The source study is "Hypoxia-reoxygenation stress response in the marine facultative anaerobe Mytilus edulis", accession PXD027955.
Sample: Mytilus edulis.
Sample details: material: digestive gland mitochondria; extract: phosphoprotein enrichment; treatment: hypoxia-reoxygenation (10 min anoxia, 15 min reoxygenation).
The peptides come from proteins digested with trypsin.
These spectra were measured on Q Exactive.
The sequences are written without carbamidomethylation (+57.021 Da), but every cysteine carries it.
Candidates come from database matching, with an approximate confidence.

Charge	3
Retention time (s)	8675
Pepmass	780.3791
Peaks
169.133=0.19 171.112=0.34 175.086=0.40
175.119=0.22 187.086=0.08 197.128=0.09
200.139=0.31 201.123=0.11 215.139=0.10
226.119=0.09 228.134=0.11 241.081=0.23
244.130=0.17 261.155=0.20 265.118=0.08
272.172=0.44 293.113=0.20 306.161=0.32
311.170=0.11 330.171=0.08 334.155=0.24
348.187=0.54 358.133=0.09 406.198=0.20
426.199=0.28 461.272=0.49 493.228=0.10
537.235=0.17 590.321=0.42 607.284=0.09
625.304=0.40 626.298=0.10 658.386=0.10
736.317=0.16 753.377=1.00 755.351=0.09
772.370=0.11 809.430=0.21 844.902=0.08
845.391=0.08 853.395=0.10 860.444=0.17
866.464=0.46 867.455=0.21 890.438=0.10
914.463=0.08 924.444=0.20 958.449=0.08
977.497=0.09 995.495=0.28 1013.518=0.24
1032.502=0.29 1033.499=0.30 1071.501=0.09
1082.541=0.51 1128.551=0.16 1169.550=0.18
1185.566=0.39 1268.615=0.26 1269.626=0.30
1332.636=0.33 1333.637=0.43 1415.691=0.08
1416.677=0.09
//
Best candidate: GIEPVNDQAFWSEIYELSNK
ID confidence: very strong, 99%
Modified residues: none
Chemical formula: C106H155N25O35
Calculated mass: 2338.1117 Da
Error: +1.6 ppm
Share of listed intensity explained: 46%
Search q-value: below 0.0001
Residues the ladder does not order: G1-I2, E3-Q8, N19-K20
Peak assignments: y2 = 261.155 | y3 = 348.187 | y4 = 461.272 | y5 = 590.321 | y6 = 753.377 | y7 = 866.464 | y8 = 995.495 | y9 = 1082.541 | y10 = 1268.615 | y11 = 1415.691 | b2 = 171.112 | b8 = 853.395 | b9 = 924.444 | b10 = 1071.501 | y2-NH3 = 244.130 | y3-H2O = 330.171 | y8-H2O = 977.497 | y10-NH3²⁺ = 626.298 | PVN internal = 311.170 | NDQ internal = 358.133 | EIY internal = 406.198 | PVND internal = 426.199 | SEIY internal = 493.228 | y10 13C = 1269.626